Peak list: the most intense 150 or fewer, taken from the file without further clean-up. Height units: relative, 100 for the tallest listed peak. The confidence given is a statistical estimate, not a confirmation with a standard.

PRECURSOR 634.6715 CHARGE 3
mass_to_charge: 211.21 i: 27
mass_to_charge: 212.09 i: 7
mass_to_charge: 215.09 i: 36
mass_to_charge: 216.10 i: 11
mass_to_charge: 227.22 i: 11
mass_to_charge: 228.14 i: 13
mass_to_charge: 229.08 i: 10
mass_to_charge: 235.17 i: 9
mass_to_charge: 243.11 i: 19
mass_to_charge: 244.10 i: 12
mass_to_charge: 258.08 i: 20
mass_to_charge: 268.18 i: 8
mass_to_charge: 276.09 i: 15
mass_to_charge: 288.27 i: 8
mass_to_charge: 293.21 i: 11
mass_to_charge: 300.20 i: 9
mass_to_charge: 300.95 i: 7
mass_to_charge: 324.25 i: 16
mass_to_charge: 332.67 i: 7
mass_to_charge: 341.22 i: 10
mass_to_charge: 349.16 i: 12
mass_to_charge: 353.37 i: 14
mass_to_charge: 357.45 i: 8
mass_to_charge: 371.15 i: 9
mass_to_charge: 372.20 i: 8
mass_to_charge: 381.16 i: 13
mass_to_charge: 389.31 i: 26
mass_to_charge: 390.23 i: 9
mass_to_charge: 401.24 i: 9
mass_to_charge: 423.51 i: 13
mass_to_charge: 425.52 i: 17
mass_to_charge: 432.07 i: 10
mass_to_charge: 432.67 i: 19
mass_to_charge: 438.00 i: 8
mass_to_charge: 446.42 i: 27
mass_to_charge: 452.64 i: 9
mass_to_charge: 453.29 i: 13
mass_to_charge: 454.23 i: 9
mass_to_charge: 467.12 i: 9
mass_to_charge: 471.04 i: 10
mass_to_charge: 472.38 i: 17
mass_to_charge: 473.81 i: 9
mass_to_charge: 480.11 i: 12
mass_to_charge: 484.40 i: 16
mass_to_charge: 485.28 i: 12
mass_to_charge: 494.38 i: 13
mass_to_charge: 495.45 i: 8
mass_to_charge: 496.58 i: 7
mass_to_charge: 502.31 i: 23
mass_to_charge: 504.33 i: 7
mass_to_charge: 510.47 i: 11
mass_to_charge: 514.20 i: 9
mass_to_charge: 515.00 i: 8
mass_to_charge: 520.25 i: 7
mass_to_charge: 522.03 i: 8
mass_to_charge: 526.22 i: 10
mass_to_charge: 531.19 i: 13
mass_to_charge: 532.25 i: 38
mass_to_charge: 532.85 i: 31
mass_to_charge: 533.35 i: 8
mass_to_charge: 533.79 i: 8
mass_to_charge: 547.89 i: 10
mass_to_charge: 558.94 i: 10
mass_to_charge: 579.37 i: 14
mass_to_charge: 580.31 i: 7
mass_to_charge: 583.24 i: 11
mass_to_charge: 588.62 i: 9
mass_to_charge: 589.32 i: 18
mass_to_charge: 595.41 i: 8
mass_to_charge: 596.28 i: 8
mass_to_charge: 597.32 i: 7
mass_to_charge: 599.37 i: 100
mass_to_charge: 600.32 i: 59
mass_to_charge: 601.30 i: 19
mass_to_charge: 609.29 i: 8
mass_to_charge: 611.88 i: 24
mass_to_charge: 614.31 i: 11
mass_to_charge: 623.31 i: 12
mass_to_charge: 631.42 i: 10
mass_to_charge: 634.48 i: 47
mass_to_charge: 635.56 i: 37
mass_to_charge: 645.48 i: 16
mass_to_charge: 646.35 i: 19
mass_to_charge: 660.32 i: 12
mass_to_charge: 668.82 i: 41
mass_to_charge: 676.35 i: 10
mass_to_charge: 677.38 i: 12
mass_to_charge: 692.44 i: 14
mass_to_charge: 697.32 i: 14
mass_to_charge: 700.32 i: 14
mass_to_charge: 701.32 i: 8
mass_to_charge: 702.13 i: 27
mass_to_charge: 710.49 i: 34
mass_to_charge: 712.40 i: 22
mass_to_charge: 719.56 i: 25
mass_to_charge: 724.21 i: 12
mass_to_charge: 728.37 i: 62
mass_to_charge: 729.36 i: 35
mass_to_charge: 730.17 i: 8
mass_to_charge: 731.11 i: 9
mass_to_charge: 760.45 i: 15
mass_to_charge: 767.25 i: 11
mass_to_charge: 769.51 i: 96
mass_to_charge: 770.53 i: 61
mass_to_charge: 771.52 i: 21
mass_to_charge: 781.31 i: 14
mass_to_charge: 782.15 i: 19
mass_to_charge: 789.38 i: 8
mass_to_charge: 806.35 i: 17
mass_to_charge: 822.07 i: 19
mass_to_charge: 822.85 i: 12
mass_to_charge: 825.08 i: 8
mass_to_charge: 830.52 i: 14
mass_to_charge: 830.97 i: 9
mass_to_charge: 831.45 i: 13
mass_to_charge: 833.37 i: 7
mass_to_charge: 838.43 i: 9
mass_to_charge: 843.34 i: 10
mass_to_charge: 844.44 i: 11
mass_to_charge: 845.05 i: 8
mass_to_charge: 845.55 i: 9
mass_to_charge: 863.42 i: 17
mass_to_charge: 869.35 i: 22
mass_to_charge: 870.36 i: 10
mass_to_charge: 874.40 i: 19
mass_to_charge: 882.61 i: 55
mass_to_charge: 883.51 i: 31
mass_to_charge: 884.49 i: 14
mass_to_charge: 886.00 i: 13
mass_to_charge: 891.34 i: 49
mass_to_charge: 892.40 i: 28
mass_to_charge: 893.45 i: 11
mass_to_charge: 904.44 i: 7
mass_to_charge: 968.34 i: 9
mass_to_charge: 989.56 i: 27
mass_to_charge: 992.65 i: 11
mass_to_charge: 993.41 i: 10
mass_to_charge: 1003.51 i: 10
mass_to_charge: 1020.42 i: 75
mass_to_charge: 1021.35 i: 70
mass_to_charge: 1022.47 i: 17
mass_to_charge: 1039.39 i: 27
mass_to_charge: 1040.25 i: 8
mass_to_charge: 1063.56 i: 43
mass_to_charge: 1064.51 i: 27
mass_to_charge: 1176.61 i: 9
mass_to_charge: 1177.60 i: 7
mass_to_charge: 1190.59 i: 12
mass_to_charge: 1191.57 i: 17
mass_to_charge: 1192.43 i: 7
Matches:
* DVNRENYELGLPIIEK 0.99
Chemical formula: C84H136N22O28; Monoisotopic mass: 1900.9894 Da; Mass error: +1.7 ppm; Intensity explained: 29%; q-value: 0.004; Protein match: Caffeoyl-CoA O-methyltransferase 1 (CCOAOMT1, O49499); Residues: 123-138; Organism: Arabidopsis thaliana; Neutral mass: 1900.993 Da; Cleavage: one end was not made by the enzyme; Order not fixed by the main ion series: D1-V2, N3-E5, E15-K16
Annotated peaks: 276.09 = y2; 389.31 = y3; 502.31 = y4; 599.37 = y5; 712.40 = y6; 769.51 = y7; 882.61 = y8; 844.44 = y14++; 215.09 = b2; 614.31 = b5; 728.37 = b6; 891.34 = b7; 1020.42 = b8; 1190.59 = b10; 874.40 = b7-NH3; 390.23 = y3 iso1; 729.36 = b6 iso1; 770.53 = y7 iso1; 883.51 = y8 iso1; 892.40 = b7 iso1

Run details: Sample source (organism): Arabidopsis thaliana. Sample details: genotype: DCS5 overexpression (YFP tag); treatment: immunoprecipitation bait DCS5 (YFP tag). The sample was digested using trypsin. These are HCD spectra acquired on Orbitrap Fusion. The fragment scans are low resolution (about ±0.5 m/z).